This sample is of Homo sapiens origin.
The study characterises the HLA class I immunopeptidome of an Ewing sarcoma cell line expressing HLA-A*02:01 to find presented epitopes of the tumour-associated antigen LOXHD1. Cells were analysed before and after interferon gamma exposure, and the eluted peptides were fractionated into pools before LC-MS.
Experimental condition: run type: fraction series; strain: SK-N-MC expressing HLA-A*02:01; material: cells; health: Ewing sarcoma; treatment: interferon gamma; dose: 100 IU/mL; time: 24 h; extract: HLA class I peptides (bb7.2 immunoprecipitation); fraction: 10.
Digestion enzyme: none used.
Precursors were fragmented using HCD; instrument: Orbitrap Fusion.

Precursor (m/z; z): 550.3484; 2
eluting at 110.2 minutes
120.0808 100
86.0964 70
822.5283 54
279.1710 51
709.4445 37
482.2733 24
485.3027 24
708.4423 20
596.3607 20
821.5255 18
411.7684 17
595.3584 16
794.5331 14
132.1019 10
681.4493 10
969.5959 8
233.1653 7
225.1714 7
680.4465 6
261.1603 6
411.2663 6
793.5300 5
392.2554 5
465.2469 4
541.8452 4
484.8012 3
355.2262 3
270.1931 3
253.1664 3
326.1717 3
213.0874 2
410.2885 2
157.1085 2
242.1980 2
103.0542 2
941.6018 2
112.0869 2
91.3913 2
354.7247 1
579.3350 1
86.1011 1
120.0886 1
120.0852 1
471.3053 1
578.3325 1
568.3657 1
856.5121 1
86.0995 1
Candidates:
1) RLPDLIIFL | secure, 99%
Mass error: +1.9 ppm; Intensity explained: 62%; Stretches of unproven order: R1-L2, P3-D4
Annotation:
L/I immonium: 86.0964
R-NH3 immonium: 112.0869
F immonium: 120.0808
y1: 132.1019
int PD: 213.0874
a2: 242.1980
b2-NH3: 253.1664
y2-H2O: 261.1603
b2: 270.1931
y2: 279.1710
int LPD: 326.1717
b6²⁺: 354.7247
y3: 392.2554
b7²⁺: 411.2663
b4-NH3: 465.2469
b4: 482.2733
b8²⁺: 484.8012
b5-NH3: 578.3325
b5: 595.3584
a6: 680.4465
b6: 708.4423
a7: 793.5300
b7: 821.5255